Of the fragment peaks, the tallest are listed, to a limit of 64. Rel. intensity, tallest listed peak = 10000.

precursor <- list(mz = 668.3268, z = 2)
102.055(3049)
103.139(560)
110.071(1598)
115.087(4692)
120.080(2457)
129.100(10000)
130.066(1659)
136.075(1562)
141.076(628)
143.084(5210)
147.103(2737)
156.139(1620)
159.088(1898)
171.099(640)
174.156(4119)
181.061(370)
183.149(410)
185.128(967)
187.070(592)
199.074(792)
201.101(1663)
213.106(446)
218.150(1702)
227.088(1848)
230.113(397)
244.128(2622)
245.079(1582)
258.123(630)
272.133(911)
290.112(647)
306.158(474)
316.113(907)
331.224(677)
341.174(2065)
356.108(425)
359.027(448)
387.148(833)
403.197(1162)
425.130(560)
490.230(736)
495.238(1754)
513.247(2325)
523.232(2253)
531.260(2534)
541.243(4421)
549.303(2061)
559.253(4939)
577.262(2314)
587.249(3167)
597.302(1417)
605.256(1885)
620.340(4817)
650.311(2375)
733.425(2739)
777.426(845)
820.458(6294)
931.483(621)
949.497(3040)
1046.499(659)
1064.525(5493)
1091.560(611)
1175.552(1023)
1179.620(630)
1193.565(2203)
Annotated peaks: 102.055 (imm E) | 115.087 (a2+) | 129.100 (y1-H2O+) | 143.084 (b2+) | 218.150 (y2+) | 244.128 (a3+) | 316.113 (AED internal) | 387.148 (b4+) | 403.197 (LAW[Dioxidation] internal) | 490.230 (SLAW[Dioxidation] internal) | 549.303 (y4+) | 620.340 (y5+) | 733.425 (y6+) | 820.458 (y7+) | 931.483 (y8-H2O+) | 949.497 (y8+) | 1064.525 (y9+) | 1175.552 (y10-H2O+) | 1193.565 (y10+)
Top candidate: AAEDESLAW[Dioxidation]LAK
Certainty: 0.90
Chemical formula: C58H90N14O22 | Calculated mass: 1334.6354 Da | Cleavages seen: 8 of 11 | Measured neutral mass: 1334.639 Da

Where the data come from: Digested with trypsin.